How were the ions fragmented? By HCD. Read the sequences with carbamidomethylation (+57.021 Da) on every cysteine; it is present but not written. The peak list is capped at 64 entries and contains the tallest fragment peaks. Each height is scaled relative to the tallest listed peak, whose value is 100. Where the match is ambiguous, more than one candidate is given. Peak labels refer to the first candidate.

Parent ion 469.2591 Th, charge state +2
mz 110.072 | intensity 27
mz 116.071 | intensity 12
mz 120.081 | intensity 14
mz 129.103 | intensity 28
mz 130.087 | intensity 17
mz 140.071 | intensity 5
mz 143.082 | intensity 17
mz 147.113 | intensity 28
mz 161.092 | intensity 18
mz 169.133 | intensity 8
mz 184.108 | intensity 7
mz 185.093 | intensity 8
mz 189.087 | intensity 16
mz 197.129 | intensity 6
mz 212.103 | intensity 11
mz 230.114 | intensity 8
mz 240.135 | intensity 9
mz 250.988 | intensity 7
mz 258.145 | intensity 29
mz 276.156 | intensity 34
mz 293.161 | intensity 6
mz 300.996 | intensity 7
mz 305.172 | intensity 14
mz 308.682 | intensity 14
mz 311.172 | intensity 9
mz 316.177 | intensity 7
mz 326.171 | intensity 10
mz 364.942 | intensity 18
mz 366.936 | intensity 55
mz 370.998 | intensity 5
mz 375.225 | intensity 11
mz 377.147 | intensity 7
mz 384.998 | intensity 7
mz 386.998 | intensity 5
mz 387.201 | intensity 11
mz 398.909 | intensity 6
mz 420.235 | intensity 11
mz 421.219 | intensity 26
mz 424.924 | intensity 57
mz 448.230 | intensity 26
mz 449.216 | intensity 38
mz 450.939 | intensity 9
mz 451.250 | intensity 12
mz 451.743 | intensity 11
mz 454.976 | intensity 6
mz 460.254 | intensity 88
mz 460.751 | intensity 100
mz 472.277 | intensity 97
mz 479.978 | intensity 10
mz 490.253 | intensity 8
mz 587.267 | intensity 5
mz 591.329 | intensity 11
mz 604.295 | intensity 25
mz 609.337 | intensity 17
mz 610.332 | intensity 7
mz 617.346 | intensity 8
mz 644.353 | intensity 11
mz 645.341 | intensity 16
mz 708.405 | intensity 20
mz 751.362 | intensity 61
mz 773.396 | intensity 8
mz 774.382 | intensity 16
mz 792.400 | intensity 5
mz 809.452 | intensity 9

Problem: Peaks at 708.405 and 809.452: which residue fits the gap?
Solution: The gap equals 101.047 and corresponds to threonine (T), which has a residue mass of 101.048.

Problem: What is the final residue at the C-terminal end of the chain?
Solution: K, that is, lysine.

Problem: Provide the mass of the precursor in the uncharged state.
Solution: Applying (m/z − 1.00728) × 2 yields 936.504 Da.

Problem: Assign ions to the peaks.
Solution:
mz,ion
147.11,y1 +K
276.16,y2 +E
375.23,y3 +V
472.28,y4 +P
609.34,y5 +H
305.17,y5^2
708.41,y6 +V
809.45,y7 +T
230.11,b2 +QT
129.10,y1-H2O
130.09,y1-NH3
258.15,y2-H2O
591.33,y5-H2O
212.10,b2-H2O
311.17,b3-H2O
448.23,b4-H2O
449.22,b4-NH3
644.35,b6-H2O
645.34,b6-NH3
773.40,b7-H2O
774.38,b7-NH3
387.20,b7-H2O^2
460.25,p-H2O^2
460.75,p-NH3^2
169.13,PV-CO internal
197.13,PV internal
326.17,PVE internal
110.07,Imm-H

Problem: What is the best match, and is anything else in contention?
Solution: QTVHPVEK, 99%